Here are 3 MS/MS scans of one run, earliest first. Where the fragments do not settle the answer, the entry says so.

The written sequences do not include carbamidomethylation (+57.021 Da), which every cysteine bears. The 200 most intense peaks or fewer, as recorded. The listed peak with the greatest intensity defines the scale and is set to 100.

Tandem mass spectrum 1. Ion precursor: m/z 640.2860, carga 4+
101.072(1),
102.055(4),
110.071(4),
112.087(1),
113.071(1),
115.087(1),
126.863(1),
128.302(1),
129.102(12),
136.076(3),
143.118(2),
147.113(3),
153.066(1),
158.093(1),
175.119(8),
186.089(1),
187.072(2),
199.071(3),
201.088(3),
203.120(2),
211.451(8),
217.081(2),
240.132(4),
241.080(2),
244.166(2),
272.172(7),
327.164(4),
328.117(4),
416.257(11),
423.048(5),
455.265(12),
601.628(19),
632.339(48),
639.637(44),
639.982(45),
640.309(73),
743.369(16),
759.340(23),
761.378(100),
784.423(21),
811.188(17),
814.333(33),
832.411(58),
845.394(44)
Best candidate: DTNHETSNENQDKNVAESEQLR 90%
Elemental formula: C100H160N34O45 | Calculated mass: 2557.1277 Da | Precursor mass error: -5.0 ppm | Backbone bonds with an ion: 7 of 21 | Order taken from the database: D1-T2, N3-N14, S18-E19, Q20-L21
Explained peaks: y6 761.378; y7 832.411; y5 632.339; b14++ 814.333; y6-H2O 743.369; y3 416.257; y1 175.119; immonium E 102.055; immonium H 110.071; b2-H2O 199.071; int(AE) 201.088; b2 217.081; y1-NH3 158.093; immonium Q 101.072; immonium R-NH3 112.087

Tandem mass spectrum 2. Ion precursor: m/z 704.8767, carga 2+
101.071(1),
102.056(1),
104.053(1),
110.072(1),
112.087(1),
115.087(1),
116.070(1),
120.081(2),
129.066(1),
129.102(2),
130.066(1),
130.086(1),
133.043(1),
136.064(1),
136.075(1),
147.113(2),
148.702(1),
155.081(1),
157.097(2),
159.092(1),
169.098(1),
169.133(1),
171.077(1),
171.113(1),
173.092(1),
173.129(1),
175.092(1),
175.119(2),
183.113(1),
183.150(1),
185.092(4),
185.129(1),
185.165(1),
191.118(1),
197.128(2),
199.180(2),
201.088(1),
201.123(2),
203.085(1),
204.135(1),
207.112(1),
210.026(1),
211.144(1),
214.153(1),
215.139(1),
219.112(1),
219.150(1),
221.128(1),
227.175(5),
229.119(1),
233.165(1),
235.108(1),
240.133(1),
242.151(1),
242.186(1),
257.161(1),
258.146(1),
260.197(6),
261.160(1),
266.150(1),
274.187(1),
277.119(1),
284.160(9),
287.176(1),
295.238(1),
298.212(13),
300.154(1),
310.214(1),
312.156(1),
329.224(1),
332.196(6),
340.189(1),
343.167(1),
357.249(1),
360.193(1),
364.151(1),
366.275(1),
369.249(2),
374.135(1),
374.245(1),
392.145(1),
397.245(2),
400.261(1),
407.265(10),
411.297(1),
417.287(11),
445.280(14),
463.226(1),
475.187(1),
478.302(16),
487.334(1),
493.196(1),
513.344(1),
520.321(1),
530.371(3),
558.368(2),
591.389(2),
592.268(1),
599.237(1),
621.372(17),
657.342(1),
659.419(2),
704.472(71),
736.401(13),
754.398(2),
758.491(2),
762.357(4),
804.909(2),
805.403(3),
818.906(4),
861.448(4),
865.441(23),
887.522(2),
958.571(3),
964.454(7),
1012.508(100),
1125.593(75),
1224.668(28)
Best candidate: no confident match

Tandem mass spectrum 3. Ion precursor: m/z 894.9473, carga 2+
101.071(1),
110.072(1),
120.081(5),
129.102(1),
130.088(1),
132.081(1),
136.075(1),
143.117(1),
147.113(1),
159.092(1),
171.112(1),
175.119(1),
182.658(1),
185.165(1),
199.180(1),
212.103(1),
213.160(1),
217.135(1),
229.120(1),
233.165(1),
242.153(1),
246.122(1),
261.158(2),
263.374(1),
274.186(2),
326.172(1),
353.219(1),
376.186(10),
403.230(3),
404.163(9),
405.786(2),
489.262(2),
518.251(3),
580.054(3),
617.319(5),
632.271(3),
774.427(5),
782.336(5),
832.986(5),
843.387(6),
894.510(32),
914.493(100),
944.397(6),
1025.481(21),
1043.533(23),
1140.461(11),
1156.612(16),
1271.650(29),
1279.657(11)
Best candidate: no confident match

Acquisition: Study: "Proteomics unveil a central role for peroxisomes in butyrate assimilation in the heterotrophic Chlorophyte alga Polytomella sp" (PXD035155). Organism of origin: Polytomella sp. SAG 198.80. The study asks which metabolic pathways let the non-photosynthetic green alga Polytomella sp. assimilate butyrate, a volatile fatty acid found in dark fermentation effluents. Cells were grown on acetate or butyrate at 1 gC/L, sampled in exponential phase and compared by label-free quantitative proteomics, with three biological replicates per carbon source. The sample: strain: SAG 198.80; material: cells; medium: HBP medium with butyrate (1 gC/L); time: exponential growth phase. Proteins were cut into peptides with trypsin. Measured on Q Exactive HF.